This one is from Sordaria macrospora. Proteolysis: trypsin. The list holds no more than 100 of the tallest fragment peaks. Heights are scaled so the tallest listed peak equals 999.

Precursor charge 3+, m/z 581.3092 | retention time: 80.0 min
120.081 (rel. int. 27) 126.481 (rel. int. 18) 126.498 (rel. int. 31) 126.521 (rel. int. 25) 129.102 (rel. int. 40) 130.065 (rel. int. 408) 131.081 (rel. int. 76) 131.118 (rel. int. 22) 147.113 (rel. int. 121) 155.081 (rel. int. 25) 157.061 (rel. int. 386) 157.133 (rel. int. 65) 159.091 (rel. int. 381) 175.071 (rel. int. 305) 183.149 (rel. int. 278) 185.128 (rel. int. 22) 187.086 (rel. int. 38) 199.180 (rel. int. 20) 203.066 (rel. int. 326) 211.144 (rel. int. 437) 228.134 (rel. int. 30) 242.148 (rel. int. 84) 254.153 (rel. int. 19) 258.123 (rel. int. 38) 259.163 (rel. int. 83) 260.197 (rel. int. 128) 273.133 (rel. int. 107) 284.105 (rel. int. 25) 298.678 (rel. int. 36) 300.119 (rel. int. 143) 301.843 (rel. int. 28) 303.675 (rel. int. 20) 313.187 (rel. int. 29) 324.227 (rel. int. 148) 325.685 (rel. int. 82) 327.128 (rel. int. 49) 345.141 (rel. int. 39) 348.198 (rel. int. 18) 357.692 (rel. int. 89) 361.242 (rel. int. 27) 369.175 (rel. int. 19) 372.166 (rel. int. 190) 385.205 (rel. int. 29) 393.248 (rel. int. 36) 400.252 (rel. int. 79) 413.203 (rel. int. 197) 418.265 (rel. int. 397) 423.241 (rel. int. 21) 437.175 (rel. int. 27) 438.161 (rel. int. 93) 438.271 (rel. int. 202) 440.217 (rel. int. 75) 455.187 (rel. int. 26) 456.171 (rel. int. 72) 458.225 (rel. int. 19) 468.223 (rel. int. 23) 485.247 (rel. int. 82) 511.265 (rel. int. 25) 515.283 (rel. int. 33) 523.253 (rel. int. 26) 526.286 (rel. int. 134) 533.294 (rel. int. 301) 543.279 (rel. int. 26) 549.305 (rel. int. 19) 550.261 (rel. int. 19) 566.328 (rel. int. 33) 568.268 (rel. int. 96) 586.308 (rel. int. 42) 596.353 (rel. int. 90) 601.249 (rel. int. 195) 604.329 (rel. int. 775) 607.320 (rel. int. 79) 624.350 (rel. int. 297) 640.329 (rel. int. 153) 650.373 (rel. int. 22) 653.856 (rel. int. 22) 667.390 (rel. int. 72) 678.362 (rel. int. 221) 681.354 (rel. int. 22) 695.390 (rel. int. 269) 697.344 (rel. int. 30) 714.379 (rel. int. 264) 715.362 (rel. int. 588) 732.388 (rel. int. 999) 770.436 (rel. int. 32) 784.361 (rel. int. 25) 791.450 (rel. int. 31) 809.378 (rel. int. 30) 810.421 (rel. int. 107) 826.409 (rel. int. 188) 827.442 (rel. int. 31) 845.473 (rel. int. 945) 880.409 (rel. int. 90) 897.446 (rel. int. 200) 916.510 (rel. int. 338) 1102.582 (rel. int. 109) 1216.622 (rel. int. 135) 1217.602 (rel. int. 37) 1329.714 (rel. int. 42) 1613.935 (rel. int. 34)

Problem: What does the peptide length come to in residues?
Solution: It contains 16 residues.

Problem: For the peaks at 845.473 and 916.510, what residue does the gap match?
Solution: gap=71.037; residue=alanine (A); residue mass=71.037

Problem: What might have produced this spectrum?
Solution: SDPLINWAIQADGTIK
Chance of being right: 0.99

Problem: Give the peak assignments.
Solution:
  147.113 y1
  260.197 y2
  361.242 y3
  418.265 y4
  533.294 y5
  604.329 y6
  732.388 y7
  845.473 y8
  423.241 y8++
  916.510 y9
  1102.582 y10
  1216.622 y11
  1329.714 y12
  770.436 y14++
  203.066 b2
  300.119 b3
  413.203 b4
  526.286 b5
  640.329 b6
  826.409 b7
  897.446 b8
  129.102 y1-H2O
  400.252 y4-H2O
  515.283 y5-H2O
  714.379 y7-H2O
  715.362 y7-NH3
  357.692 y7-H2O++
  543.279 y10-NH3++
  809.378 b7-NH3
  175.071 a2
  385.205 a4
  157.133 internal AI-CO
  183.149 internal PL-CO
  185.128 internal AI
  211.144 internal PL
  228.134 internal IN
  242.148 internal IQ
  258.123 internal WA
  313.187 internal AIQ
  324.227 internal PLI
  345.141 internal ADGT
  372.166 internal NWA
  438.271 internal PLIN
  485.247 internal INWA
  624.350 internal PLINW
  695.390 internal PLINWA
  159.091 Imm-W

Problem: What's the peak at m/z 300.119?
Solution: The signal at m/z 300.119 corresponds to b3, namely the first 3 residues (SDP), charge 1+.

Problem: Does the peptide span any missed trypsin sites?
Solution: Missed cleavages: none.